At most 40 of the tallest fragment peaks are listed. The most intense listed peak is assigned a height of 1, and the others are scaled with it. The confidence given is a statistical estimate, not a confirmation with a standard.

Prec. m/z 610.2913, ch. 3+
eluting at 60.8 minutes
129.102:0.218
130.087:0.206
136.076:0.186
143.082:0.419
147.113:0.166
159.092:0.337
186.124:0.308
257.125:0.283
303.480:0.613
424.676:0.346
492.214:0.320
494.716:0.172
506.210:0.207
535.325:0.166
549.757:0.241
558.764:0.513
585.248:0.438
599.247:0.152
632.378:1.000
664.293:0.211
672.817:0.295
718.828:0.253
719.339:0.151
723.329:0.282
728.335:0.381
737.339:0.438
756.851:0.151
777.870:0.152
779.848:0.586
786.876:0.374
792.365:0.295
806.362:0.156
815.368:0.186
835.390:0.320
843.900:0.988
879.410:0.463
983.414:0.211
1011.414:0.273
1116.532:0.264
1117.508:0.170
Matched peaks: nothing assigned
Shortlist: none found

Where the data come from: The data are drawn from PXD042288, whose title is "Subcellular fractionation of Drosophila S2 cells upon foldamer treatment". Taxonomy: Drosophila melanogaster. Sample conditions: material: cultured cells; medium: Schneider's Drosophila medium; time: 48 h. Proteins were cut into peptides with trypsin. Setup: Q Exactive HF, HCD.